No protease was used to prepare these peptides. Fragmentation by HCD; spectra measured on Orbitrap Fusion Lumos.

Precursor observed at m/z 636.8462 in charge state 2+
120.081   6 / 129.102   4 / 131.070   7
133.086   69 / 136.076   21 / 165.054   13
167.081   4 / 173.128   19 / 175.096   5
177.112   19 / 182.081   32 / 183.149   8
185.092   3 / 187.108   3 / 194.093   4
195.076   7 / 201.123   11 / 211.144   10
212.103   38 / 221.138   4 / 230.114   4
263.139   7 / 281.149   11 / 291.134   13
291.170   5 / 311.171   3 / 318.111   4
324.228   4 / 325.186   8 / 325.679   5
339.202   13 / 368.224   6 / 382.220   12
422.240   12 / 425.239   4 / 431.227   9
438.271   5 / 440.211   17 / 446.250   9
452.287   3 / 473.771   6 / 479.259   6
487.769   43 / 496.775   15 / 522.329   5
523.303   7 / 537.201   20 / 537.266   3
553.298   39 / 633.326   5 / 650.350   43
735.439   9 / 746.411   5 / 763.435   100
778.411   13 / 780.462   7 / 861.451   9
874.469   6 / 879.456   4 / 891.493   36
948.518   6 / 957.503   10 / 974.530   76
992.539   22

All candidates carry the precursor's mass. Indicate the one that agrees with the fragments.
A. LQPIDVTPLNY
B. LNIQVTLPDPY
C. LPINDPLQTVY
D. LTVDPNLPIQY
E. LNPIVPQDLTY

The peptide is LPINDPLQTVY (C). How many b and y ions match? 3 for A, 1 for B, 10 for C, 1 for D and 4 for E.

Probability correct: 95%
Peak assignments:
182.081,y1
281.149,y2
211.144,b2
324.228,b3
438.271,b4
553.298,b5
650.350,b6
763.435,b7
891.493,b8
992.539,b9
263.139,y2-H2O
633.326,b6-NH3
746.411,b7-NH3
874.469,b8-NH3
974.530,b9-H2O
183.149,a2
735.439,a7
173.128,int TV-CO
201.123,int TV
212.103,int QT-H2O
230.114,int QT
325.186,int PIN
339.202,int PLQ
440.211,int PIND
537.266,int PINDP
136.076,imm(Y)